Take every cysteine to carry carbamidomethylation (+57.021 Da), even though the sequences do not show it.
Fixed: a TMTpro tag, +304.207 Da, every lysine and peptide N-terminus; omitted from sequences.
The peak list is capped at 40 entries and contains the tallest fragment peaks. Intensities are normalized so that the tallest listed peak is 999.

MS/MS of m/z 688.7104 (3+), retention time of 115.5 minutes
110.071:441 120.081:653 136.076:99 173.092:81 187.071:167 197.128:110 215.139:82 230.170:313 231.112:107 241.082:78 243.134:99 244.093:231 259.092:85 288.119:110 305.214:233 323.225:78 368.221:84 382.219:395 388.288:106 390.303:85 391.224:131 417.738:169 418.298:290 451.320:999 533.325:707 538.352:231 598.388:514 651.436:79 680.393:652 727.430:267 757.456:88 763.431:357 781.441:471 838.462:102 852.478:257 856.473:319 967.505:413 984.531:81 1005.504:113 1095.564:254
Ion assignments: 451.320 (y1+ +K), 598.388 (y2+ +F), 727.430 (y3+ +E), 856.473 (y4+ +E), 418.298 (b1+ +I), 533.325 (b2+ +D), 680.393 (b3+ +F), 781.441 (b4+ +T), 852.478 (b5+ +A), 967.505 (b6+ +D), 1095.564 (b7+ +Q), 838.462 (y4-H2O+), 763.431 (b4-H2O+), 390.303 (a1+), 173.092 (int(TA)), 187.071 (int(AD)), 215.139 (int(IE-CO)), 241.082 (int(EE-H2O)), 243.134 (int(IE)), 244.093 (int(DQ)), 259.092 (int(EE)), 288.119 (int(TAD)), 120.081 (Imm-F), 305.214 (tag ion)
Best match: IDFTADQIEEFK
Conf.: almost certain, 99%
Calculated monoisotopic mass: 2063.1072 Da | Intensity explained: 74% | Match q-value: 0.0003 | Protein: Myosin light chain 4 (MYL4, P12829) | Position in protein: 46-57 | Taxon: Homo sapiens

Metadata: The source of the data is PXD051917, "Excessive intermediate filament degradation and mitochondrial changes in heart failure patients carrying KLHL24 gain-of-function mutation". organism=Homo sapiens. Proteins were cut into peptides with trypsin. Fragment spectra were generated by HCD and measured on Orbitrap Exploris 480.